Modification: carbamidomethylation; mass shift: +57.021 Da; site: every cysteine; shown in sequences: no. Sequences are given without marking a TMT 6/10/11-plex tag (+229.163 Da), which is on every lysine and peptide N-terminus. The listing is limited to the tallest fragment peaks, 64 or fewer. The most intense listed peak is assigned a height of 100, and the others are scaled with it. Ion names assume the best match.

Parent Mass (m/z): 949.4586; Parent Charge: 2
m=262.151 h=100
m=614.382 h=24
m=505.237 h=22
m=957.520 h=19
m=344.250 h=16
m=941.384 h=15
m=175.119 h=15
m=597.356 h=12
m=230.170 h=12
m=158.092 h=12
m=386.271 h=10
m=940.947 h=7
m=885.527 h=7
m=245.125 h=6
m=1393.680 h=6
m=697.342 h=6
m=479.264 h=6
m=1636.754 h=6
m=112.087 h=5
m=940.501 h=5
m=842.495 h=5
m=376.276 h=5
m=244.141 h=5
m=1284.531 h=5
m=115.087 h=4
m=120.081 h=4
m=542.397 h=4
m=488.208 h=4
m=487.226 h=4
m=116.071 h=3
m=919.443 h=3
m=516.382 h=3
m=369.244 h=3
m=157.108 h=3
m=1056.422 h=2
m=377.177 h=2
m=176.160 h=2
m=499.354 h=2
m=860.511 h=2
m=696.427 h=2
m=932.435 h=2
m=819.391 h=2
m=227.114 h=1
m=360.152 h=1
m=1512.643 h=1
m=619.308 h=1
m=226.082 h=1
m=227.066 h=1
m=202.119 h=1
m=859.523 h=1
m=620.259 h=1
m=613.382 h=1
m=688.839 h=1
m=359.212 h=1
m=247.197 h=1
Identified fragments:
y1: 175.119
y2: 262.151
y3: 377.177
y4: 505.237
y5: 620.259
y9: 1056.422
y11: 1284.531
y13: 1512.643
b1: 386.271
b2: 499.354
b3: 614.382
b5: 842.495
b6: 957.520
b10: 1393.680
b10²⁺: 697.342
b12: 1636.754
y1-H2O: 157.108
y1-NH3: 158.092
y2-H2O: 244.141
y2-NH3: 245.125
y3-NH3: 360.152
y4-H2O: 487.226
y4-NH3: 488.208
b3-NH3: 597.356
b4-NH3: 696.427
b6-NH3: 940.501
precursor-NH3²⁺: 940.947
imm(R-NH3): 112.087
imm(F): 120.081
cleaved tag: 230.170
Candidate: RLDVEDSSFDQDSR
How sure: 0.99
Runners-up: none in contention
Modified residues: only the fixed ones
Calculated mass: 1896.9016 Da
Intensity explained: 78%
Cleavages seen: 10 of 13
Protein match: Actin-binding LIM protein 2 (Ablim2, Q8BL65)
Protein positions: 446-459
Order taken from the database: V4-E5, S7-F9

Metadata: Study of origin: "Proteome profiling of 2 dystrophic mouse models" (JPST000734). Taxonomy: Mus musculus. Experimental condition: strain: C57BL/6 background; material: tibialis anterior muscle; health: mixed: healthy and Duchenne muscular dystrophy models; time: 16 weeks of age; multiplexed genotypes: wild type, mdx, mdx52 (3 mice each); fraction: IEF fraction 14. For digestion, trypsin was used. The spectra come from Q Exactive, and fragmentation was by HCD.